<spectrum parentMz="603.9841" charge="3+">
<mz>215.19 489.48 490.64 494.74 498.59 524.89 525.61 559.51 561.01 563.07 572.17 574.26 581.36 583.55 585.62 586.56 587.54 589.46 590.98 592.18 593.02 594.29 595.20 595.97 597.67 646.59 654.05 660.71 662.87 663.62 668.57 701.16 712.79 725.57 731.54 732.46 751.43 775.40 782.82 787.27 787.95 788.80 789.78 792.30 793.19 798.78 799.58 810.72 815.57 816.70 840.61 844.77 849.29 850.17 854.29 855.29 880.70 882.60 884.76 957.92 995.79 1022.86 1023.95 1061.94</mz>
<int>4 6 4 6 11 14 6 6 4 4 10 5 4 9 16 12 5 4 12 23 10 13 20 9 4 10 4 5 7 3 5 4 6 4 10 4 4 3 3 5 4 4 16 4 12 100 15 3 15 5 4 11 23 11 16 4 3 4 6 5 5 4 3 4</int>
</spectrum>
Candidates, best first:
1) LTGDVISHTAFGTSYLK [65%]
2) ITGDVISHTAFGTSYLK [35%]
Labelled peaks for the first candidate: b2 = 215.19 | b10²⁺ = 498.59 | b11²⁺ = 572.17 | b6-H2O = 581.36 | y5-NH3 = 594.29 | y12²⁺ = 662.87 | y15²⁺ = 798.78 | y7 = 815.57 | y7+i = 816.70 | y16²⁺ = 849.29

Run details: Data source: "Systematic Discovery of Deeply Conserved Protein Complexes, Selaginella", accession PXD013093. The sample was obtained from Selaginella moellendorffii. Recorded for this sample: run type: fraction series; material: green tissue; extract: native protein extract, size exclusion chromatography; fraction: SEC fraction 06. The digesting enzyme was trypsin. MS/MS acquired on Orbitrap Fusion Lumos. Fragment m/z values are accurate only to about 0.5.